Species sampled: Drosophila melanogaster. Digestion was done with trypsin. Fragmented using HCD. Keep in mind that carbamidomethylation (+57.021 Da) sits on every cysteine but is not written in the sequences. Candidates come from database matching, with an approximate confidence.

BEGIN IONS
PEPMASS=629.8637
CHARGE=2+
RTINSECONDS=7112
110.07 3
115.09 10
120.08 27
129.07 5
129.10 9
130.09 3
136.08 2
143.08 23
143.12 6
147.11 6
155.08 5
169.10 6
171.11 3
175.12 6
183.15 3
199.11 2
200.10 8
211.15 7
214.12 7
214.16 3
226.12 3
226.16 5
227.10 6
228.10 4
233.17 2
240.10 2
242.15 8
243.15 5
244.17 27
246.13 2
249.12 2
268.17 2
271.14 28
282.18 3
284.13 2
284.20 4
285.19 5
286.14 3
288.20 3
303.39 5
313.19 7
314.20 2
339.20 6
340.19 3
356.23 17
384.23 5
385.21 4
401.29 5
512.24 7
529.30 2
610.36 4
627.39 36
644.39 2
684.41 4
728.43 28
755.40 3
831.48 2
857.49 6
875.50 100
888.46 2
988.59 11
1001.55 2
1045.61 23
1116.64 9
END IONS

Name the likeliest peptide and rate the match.
AAAGIFTPEILR
ID confidence: 0.99

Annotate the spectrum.
a2 (115.09), imm F (120.08), internal-AG (129.07), b2 (143.08), internal-GI-CO (143.12), internal-GI (171.11), y1 (175.12), internal-TP (199.11), internal-AAG (200.10), b3 (214.12), internal-PE (227.10), internal-AGI (242.15), a4 (243.15), internal-FT (249.12), b4 (271.14), y2 (288.20), internal-AAGI (313.19), internal-PEI (340.19), a5 (356.23), b5 (384.23), y3 (401.29), y5-NH3 (610.36), y5 (627.39), y6 (728.43), y7-H2O (857.49), y7 (875.50), y8 (988.59), y9 (1045.61), y10 (1116.64)

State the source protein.
Malic enzyme (Men-b, E1JIZ4), residues 421 to 432.

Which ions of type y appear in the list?
y1, y2, y3, y5, y6, y7, y8, y9 and y10.